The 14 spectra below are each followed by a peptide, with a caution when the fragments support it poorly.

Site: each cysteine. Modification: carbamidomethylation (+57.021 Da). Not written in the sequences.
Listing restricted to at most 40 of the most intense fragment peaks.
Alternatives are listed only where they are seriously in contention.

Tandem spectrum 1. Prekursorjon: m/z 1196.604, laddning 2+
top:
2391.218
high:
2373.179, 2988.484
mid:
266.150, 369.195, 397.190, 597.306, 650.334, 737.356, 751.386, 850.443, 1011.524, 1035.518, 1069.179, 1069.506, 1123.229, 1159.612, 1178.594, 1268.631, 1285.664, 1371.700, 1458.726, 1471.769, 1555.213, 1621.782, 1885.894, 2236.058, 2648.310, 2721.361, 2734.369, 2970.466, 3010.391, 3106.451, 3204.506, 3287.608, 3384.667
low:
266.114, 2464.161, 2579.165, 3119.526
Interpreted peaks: y_11 = 1159.612 | y_13 = 1371.700 | y_14 = 1458.726 | y_15 = 1621.782 | b_7-H2O = 751.386
Top candidate: QEVIDLAYSPDGGWLAVASDRK isolated at M+2 (tentative)

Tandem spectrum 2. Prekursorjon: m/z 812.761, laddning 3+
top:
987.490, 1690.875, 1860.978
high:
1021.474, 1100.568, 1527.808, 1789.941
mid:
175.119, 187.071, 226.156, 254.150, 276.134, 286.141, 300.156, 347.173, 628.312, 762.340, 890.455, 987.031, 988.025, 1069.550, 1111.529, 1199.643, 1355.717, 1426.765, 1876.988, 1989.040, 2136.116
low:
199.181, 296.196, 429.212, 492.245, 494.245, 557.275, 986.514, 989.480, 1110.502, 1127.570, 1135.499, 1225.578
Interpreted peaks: y_1 = 175.119 | y_6 = 762.340 | y_8 = 987.490 | y_8++ = 494.245 | y_9 = 1100.568 | y_10 = 1199.643 | y_12 = 1355.717 | y_13 = 1426.765 | y_14 = 1527.808 | y_15 = 1690.875 | y_16 = 1789.941 | y_17 = 1860.978 | y_18 = 1989.040 | y_19 = 2136.116 | b_2 = 187.071 | b_3 = 300.156 | y_18-NH3++ = 986.514 | b_4-H2O = 429.212 | b_5-H2O = 557.275 | b_6-H2O = 628.312 | int(PK) = 226.156 | int(FQ) = 276.134 | int(FQA) = 347.173
Top candidate: EGIFQAVYTAGVVLPKPVACCR isolated at M+1 (firm)
PTMs: only the fixed ones
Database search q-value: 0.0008
Protein match: Glycylpeptide N-tetradecanoyltransferase (NEMVEDRAFT_v1g172911, A7SPM6)

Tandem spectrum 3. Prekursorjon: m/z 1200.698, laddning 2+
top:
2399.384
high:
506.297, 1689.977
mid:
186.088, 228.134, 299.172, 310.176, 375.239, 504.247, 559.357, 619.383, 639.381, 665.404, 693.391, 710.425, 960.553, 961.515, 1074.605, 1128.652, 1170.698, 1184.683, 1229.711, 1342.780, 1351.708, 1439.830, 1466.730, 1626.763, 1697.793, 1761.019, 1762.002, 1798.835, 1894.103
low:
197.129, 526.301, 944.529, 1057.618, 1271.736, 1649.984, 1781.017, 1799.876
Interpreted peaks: y_2 = 310.176 | y_4 = 506.297 | y_5 = 619.383 | y_8 = 960.553 | y_10 = 1170.698 | y_11 = 1271.736 | y_12 = 1342.780 | y_15 = 1689.977 | y_16 = 1761.019 | b_2 = 186.088 | b_3 = 299.172 | b_5 = 526.301 | b_6 = 639.381 | b_7 = 710.425 | b_9 = 944.529 | b_10 = 1057.618 | b_11 = 1128.652 | b_12 = 1229.711 | b_14 = 1439.830 | b_16 = 1649.984 | b_17 = 1781.017 | b_18 = 1894.103 | b_7-NH3 = 693.391 | p = 2399.384 | int(PV) = 197.129 | int(NL) = 228.134 | int(PLPIML) = 665.404
Top candidate: ANLLNIAPHLATPLPIMLPVYK isolated at M+1 (firm)
PTMs: none
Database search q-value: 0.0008
Protein match: Glycerol-3-phosphate dehydrogenase (NEMVEDRAFT_v1g246617, A7SPN7)

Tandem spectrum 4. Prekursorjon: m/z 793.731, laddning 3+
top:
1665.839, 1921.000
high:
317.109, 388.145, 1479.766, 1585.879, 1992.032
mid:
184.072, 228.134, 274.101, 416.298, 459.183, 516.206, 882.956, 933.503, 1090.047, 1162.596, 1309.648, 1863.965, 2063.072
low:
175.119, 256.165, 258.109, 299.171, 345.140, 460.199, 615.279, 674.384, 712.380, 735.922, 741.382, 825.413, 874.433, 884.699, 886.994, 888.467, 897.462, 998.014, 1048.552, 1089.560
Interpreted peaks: y_3 = 416.298 | y_5 = 674.384 | y_8 = 1048.552 | y_9 = 1162.596 | y_10 = 1309.648 | y_12 = 1479.766 | y_13 = 1665.839 | y_14++ = 882.956 | y_15 = 1863.965 | y_16 = 1921.000 | y_17 = 1992.032 | y_18 = 2063.072 | y_19++ = 1089.560 | b_3 = 317.109 | b_4 = 388.145 | b_5 = 459.183 | b_6 = 516.206 | b_7 = 615.279 | y_14-NH3++ = 874.433 | b_2-H2O = 184.072 | int(AGV) = 228.134 | int(GVV) = 256.165 | int(ADA) = 258.109 | int(AAGV) = 299.171
Top candidate: [Carbamyl]-SADAAGVVWGLFNDMKEELRK (good)
PTMs: carbamylation on the N-terminus
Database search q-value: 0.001
Protein match: Uncharacterized protein (NEMVEDRAFT_v1g248894, A8DVA3)

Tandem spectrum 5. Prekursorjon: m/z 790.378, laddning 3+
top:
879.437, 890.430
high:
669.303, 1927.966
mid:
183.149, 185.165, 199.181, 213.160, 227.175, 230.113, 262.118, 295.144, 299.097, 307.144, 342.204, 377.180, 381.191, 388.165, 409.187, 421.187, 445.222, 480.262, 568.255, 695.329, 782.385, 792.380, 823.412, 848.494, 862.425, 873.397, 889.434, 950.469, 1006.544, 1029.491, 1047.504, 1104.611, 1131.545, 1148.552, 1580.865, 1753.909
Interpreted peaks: y_2 = 307.144 | y_3 = 421.187 | y_4 = 568.255 | y_5 = 669.303 | y_6 = 782.385 | y_7 = 879.437 | y_8 = 950.469 | b_2 = 227.175 | b_8-NH3 = 873.397 | a_2 = 199.181 | int(IV-CO) = 185.165 | int(IV) = 213.160 | int(NF) = 262.118 | int(LCN) = 388.165
Top candidate: ILCNGANFIVDN[Deamidated]SAPLTFNCK (tentative); or ILCN[Deamidated]GANFIVDNSAPLTFNCK (speculative); or ILCNGAN[Deamidated]FIVDNSAPLTFNCK (speculative)
Protein match: FYVE zinc finger domain-containing protein (NEMVEDRAFT_v1g208190, A7S7Z7)

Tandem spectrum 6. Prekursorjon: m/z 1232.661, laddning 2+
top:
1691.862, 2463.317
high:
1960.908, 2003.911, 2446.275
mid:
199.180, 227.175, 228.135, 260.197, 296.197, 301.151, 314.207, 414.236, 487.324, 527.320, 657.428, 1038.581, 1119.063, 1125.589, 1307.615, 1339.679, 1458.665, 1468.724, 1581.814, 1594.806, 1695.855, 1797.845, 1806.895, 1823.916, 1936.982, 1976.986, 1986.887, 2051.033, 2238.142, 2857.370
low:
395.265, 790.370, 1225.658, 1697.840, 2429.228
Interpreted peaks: y_2 = 260.197 | y_4 = 487.324 | y_6 = 657.428 | y_10 = 1125.589 | y_12 = 1339.679 | y_13 = 1468.724 | y_14 = 1581.814 | y_15 = 1695.855 | y_16 = 1823.916 | y_17 = 1936.982 | y_18 = 2051.033 | y_20++ = 1119.063 | b_2 = 227.175 | b_3 = 314.207 | b_5 = 527.320 | b_15 = 1691.862 | b_16 = 1806.895 | b_18 = 1976.986 | b_3-H2O = 296.197 | b_4-H2O = 395.265 | a_2 = 199.180 | p = 2463.317 | int(NL) = 228.135 | int(SVN) = 301.151 | int(ISVN) = 414.236
Top candidate: IISVNLQNLEDVSHEDAVQVLK isolated at M+1 (firm)
PTMs: none
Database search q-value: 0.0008
Protein match: PDZ domain-containing protein (NEMVEDRAFT_v1g34458, A7RR65)

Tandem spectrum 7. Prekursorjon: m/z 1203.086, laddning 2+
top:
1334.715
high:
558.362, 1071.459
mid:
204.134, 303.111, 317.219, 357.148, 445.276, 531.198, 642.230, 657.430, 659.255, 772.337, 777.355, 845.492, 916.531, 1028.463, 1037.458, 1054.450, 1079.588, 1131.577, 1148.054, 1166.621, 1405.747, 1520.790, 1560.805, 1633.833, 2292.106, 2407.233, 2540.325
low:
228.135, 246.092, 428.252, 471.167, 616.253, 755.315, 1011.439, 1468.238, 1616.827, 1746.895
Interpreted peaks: y_2 = 204.134 | y_3 = 317.219 | y_4 = 445.276 | y_5 = 558.362 | y_6 = 657.430 | y_8 = 845.492 | y_9 = 916.531 | y_10 = 1079.588 | y_11 = 1166.621 | y_13 = 1334.715 | y_14 = 1405.747 | y_16 = 1633.833 | y_17 = 1746.895 | b_3 = 303.111 | b_5 = 531.198 | b_6 = 659.255 | b_7 = 772.337 | b_10 = 1071.459 | y_4-NH3 = 428.252 | y_16-NH3 = 1616.827 | b_6-NH3 = 642.230 | b_7-NH3 = 755.315 | int(LN) = 228.135 | int(MN) = 246.092 | int(NNQ) = 357.148
Top candidate: [Carbamyl]-GAMNNQLNNAPASYAGMVLQLGK (fair)

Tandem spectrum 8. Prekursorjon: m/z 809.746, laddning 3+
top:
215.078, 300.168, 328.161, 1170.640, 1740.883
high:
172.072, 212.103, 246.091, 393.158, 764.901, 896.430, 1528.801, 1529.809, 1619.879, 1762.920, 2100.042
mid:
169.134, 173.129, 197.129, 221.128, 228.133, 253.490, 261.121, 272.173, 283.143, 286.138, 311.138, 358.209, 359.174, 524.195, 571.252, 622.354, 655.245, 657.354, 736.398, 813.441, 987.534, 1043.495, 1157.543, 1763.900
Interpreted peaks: y_2 = 272.173 | y_5 = 657.354 | y_7 = 813.441 | y_10 = 1170.640 | y_13 = 1528.801 | y_13++ = 764.901 | y_15 = 1740.883 | y_18 = 2100.042 | b_2 = 215.078 | b_3 = 328.161 | b_3-NH3 = 311.138 | b_5-NH3 = 571.252 | a_3 = 300.168 | int(PV-CO) = 169.134 | int(PV) = 197.129 | int(PN) = 212.103 | int(NI) = 228.133 | int(YP) = 261.121 | int(PFL) = 358.209 | y_13 isotope = 1529.809
Top candidate: [Carbamyl]-GNIYPVPDPNFPFLGVHFTPR (speculative)

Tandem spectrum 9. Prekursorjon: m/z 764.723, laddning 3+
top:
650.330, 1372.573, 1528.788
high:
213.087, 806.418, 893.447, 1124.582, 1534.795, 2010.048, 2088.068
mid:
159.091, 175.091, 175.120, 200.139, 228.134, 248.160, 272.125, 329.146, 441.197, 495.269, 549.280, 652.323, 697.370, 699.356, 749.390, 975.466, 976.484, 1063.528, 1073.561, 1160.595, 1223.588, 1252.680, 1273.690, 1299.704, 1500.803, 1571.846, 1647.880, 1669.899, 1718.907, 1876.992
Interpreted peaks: y_1 = 175.120 | y_13-NH3 = 1571.846
Top candidate: MNNSSVALACRNISGIIRCR (tentative)

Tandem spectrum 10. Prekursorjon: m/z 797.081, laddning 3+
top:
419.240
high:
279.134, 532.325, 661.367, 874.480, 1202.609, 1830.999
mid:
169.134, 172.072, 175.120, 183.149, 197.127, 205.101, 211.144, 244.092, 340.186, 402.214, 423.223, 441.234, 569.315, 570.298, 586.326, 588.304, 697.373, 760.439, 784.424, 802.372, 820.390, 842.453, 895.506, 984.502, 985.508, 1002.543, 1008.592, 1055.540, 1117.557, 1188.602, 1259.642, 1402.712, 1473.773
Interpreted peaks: y_1 = 175.120 | y_3 = 419.240 | y_4 = 532.325 | y_5 = 661.367 | y_6 = 760.439 | y_7 = 874.480 | y_8 = 1002.543 | y_9 = 1117.557 | y_10 = 1188.602 | y_11 = 1259.642 | b_7 = 820.390 | y_3-NH3 = 402.214 | y_8-NH3 = 985.508 | b_7-H2O = 802.372 | a_2 = 205.101 | int(PV-CO) = 169.134 | int(PL-CO) = 183.149 | int(PV) = 197.127 | int(PL) = 211.144 | int(DQ) = 244.092 | int(PLE) = 340.186 | int(TPLE) = 441.234 | int(PLETF) = 588.304
Top candidate: MTPLETFPVLAADQNVEIPFR isolated at M+1 (firm)
PTMs: none
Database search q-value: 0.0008
Protein match: beta-N-acetylhexosaminidase (NEMVEDRAFT_v1g241973, A7S0E8)

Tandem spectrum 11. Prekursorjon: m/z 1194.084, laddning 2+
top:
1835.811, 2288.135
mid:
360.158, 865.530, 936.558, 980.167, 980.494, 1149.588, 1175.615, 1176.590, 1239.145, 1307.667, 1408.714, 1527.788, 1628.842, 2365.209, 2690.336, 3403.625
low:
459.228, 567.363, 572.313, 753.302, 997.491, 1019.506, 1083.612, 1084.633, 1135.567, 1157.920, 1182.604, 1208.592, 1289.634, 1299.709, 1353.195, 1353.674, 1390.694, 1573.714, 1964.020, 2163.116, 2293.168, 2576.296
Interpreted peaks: b_3 = 360.158 | b_4 = 459.228 | b_5 = 572.313 | b_11 = 1208.592 | b_12 = 1307.667 | b_13 = 1408.714 | b_13-H2O = 1390.694
Top candidate: MVEVLAEEAHVVTPMSEFAGQI (good)
PTMs: none
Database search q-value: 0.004
Protein match: Vitellogenin (NEMVEDRAFT_v1g205229, A7S177)

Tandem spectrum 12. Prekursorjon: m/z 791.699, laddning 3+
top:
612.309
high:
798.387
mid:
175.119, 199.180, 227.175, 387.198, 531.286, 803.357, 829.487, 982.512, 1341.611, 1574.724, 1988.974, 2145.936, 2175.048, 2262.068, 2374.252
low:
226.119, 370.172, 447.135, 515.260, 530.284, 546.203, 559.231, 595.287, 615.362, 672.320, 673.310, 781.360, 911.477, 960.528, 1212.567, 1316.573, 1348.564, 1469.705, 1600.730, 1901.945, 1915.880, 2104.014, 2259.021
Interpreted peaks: y_1 = 175.119 | y_3 = 387.198 | y_4 = 515.260 | y_5 = 612.309 | y_6 = 798.387 | y_7 = 911.477 | y_8 = 982.512 | y_10 = 1212.567 | y_11 = 1341.611 | y_12 = 1469.705 | y_13 = 1600.730 | y_16 = 1915.880 | y_18 = 2145.936 | y_19 = 2259.021 | b_2 = 227.175 | b_6 = 673.310 | b_14 = 1574.724 | y_3-NH3 = 370.172 | y_5-NH3 = 595.287 | y_6-NH3 = 781.360 | a_2 = 199.180 | int(PQ) = 226.119 | int(DDSE) = 447.135
Top candidate: IIDDSEVMKEDDALWPQPDR isolated at M+1 (fair)

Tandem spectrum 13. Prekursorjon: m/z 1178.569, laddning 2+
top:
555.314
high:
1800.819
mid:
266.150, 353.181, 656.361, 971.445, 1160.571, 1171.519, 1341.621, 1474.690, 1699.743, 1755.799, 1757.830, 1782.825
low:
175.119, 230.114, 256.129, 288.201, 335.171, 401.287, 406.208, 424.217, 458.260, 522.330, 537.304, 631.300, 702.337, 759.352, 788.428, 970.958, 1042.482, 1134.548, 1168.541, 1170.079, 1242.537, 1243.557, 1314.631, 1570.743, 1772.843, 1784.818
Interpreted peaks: y_5 = 458.260 | y_6 = 555.314 | y_7 = 656.361 | b_6 = 631.300 | b_7 = 702.337 | b_8 = 759.352 | b_10 = 971.445 | b_11 = 1042.482 | b_12 = 1171.519 | b_13 = 1242.537 | b_14 = 1341.621 | b_16 = 1570.743 | b_17 = 1699.743 | b_18 = 1800.819 | y_6-H2O = 537.304 | b_18-H2O = 1782.825 | int(TQ) = 230.114 | int(PAS) = 256.129 | int(PPA) = 266.150 | int(PPAS) = 353.181 | int(PPASA) = 424.217
Top candidate: RAANSMAGPDAEAVTQETPPASAI isolated at M+1 (firm)
PTMs: none
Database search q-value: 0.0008
Protein match: MARVEL domain-containing protein (NEMVEDRAFT_v1g182641, A7RW51)

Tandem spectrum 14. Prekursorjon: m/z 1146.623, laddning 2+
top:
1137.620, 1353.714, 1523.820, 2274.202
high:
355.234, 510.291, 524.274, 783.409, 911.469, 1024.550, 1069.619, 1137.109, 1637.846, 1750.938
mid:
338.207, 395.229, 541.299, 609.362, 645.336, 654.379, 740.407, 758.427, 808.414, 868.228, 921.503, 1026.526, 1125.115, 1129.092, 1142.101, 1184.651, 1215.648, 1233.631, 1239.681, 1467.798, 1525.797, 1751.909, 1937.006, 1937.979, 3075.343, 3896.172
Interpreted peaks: y_4 = 510.291 | y_6 = 783.409 | y_7 = 911.469 | y_8 = 1024.550 | y_9 = 1137.620 | y_11 = 1353.714 | y_13 = 1523.820 | y_14 = 1637.846 | y_15 = 1750.938 | y_17 = 1937.006 | b_3 = 355.234 | b_5 = 541.299 | b_6 = 654.379 | b_3-NH3 = 338.207 | b_4-NH3 = 395.229 | b_5-NH3 = 524.274 | b_8-NH3 = 808.414 | b_9-NH3 = 921.503 | p-H2O++ = 1137.109
Top candidate: QLLGELNGIDTLLQCLSLYK isolated at M+1 (firm)
PTMs: only the fixed ones
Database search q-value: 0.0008
Protein match: Beta-catenin-like protein 1 (NEMVEDRAFT_v1g186817, A7S818)

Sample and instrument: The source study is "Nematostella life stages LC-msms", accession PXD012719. The biological source of the sample is Nematostella vectensis. The digest was prepared with trypsin. These spectra were measured on Q Exactive. Where isotope peaks gave a fragment's charge, it was converted to its singly charged m/z.